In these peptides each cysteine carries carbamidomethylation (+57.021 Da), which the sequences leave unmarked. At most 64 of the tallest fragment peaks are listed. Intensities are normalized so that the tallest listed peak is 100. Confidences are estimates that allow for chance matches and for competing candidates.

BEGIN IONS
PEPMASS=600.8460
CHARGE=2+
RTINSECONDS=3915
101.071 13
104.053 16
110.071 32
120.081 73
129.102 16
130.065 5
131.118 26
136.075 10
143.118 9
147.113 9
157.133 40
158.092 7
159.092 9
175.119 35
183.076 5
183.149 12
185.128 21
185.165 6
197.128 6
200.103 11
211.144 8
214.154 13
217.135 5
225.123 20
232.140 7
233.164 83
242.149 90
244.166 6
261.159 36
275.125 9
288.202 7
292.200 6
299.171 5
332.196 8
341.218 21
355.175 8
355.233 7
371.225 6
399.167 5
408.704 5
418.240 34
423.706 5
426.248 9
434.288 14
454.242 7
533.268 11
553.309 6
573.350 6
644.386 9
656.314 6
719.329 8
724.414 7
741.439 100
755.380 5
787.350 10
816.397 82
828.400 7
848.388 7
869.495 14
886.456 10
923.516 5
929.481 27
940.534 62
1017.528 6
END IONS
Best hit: FIAQPAWVLR
Estimated probability: 0.99
Modifications: none
Mass error: -3.4 ppm
Matched intensity: 42%
Observed mass: 1199.677 Da
Ion assignments:
741.439 → y6
233.164 → a2
120.081 → immonium F
940.534 → y8
261.159 → b2
175.119 → y1
869.495 → y7
101.071 → immonium Q
644.386 → y5
159.092 → immonium W
355.175 → internal PAW
332.196 → b3
158.092 → y1-17
288.202 → y2
724.414 → y6-17
454.242 → internal PAWV
573.350 → y4
371.225 → y6(2+)
923.516 → y8-17

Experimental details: The sample was prepared from Homo sapiens. Experimental condition: material: liver tissue; method: LC-MS/MS, Q Exactive HF. The fragmentation method was HCD.